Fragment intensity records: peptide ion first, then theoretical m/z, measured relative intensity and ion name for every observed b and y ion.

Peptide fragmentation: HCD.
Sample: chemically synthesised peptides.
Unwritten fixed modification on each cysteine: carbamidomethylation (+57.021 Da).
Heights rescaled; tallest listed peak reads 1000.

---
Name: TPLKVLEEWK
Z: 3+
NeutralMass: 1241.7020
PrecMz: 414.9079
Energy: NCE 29
mz: [147.113, 199.108, 312.192, 326.723, 333.192, 440.287, 462.235, 466.266, 522.808, 539.355, 571.334, 591.277, 704.361, 803.430, 910.524, 931.525, 1044.609]
rel: [482, 143, 18, 71, 857, 71, 250, 411, 554, 71, 732, 554, 678, 1000, 36, 518, 125]
ion: ["y1", "b2", "b3", "b6++", "y2", "b4", "y3", "y7++", "y8++", "b5", "y9++", "y4", "y5", "y6", "b8", "y7", "y8"]

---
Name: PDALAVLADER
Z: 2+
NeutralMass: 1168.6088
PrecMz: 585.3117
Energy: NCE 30
mz: [175.119, 213.087, 284.124, 304.162, 397.208, 419.188, 468.245, 490.226, 567.314, 603.310, 702.378, 773.415, 886.499, 957.536, 1072.563]
rel: [70, 510, 890, 440, 280, 80, 240, 190, 150, 460, 610, 1000, 330, 360, 220]
ion: ["y1", "b2", "b3", "y2", "b4", "y3", "b5", "y4", "b6", "y5", "y6", "y7", "y8", "y9", "y10"]

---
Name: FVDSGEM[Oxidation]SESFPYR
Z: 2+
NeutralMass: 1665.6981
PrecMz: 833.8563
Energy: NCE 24
mz: [175.119, 247.144, 338.182, 362.171, 435.235, 449.203, 506.225, 516.726, 581.248, 582.303, 609.758, 635.267, 653.274, 669.336, 710.788, 760.322, 782.303, 798.378, 869.335, 885.410, 998.377, 1032.446, 1085.409, 1161.488, 1218.510, 1232.478, 1305.542, 1420.568, 1492.594, 1519.637]
rel: [80, 370, 40, 300, 1000, 70, 40, 10, 20, 230, 40, 80, 110, 320, 330, 90, 60, 150, 40, 370, 70, 310, 60, 160, 370, 120, 320, 850, 20, 20]
ion: ["y1", "b2", "y2", "b3", "y3", "b4", "b5", "y8++", "y9++", "y4", "y10++", "b6", "y11++", "y5", "y12++", "y13++", "b7", "y6", "b8", "y7", "b9", "y8", "b10", "y9", "y10", "b11", "y11", "y12", "b13", "y13"]

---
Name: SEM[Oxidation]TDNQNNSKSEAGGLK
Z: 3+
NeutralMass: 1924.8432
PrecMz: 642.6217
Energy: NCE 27
mz: [147.113, 217.082, 364.117, 374.240, 445.277, 465.165, 495.764, 552.786, 574.320, 580.192, 616.815, 661.352, 673.837, 731.350, 781.874, 822.293, 855.392, 936.336, 990.521, 1104.564]
rel: [110, 450, 170, 110, 140, 30, 150, 150, 140, 50, 30, 660, 140, 220, 650, 40, 1000, 40, 130, 130]
ion: ["y1", "b2", "b3", "y4", "y5", "b4", "y10++", "y11++", "y6", "b5", "y12++", "y7", "y13++", "y14++", "y15++", "b7", "y16++", "b8", "y10", "y11"]

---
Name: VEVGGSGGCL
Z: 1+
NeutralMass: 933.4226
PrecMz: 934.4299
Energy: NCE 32
mz: [229.118, 292.133, 328.187, 349.154, 385.208, 406.175, 442.230, 493.208, 529.262, 550.229, 586.283, 607.250, 643.305, 706.319, 803.335, 835.361]
rel: [710, 1000, 120, 190, 60, 230, 70, 320, 80, 380, 70, 780, 130, 600, 70, 40]
ion: ["b2", "y2", "b3", "y3", "b4", "y4", "b5", "y5", "b6", "y6", "b7", "y7", "b8", "y8", "b9", "y9"]

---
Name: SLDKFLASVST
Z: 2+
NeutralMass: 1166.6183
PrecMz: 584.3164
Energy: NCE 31
mz: [120.066, 201.123, 207.098, 316.150, 431.737, 444.245, 591.314, 704.398, 775.435, 862.467, 961.535, 967.509]
rel: [450, 160, 1000, 80, 100, 90, 220, 270, 310, 520, 380, 80]
ion: ["y1", "b2", "y2", "b3", "b8++", "b4", "b5", "b6", "b7", "b8", "b9", "y9"]

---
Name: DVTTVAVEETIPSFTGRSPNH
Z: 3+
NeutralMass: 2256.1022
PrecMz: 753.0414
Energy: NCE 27
mz: [156.077, 215.103, 316.150, 417.198, 516.266, 550.268, 587.304, 606.810, 657.333, 721.855, 786.376, 835.910, 871.429, 920.963, 971.487, 1022.011, 1099.528]
rel: [833, 250, 125, 83, 83, 500, 125, 125, 83, 167, 375, 458, 1000, 250, 125, 292, 833]
ion: ["y1", "b2", "b3", "b4", "b5", "y10++", "b6", "y11++", "y12++", "y13++", "y14++", "y15++", "y16++", "y17++", "y18++", "y19++", "y10"]

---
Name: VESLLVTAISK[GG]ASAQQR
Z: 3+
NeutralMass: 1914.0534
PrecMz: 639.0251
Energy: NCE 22
mz: [175.119, 229.118, 316.150, 429.234, 431.236, 451.744, 495.260, 502.273, 542.318, 551.802, 587.320, 589.305, 637.844, 641.387, 660.342, 687.378, 743.920, 800.462, 843.979, 902.480, 908.500, 989.512, 1274.681]
rel: [40, 380, 70, 30, 40, 40, 50, 30, 50, 40, 70, 120, 200, 30, 130, 310, 290, 130, 1000, 90, 160, 70, 30]
ion: ["y1", "b2", "b3", "b4", "y3", "y7++", "y8++", "y4", "b5", "y9++", "y10++", "y5", "y11++", "b6", "y6", "y12++", "y13++", "y14++", "y15++", "y7", "y16++", "y8", "y11"]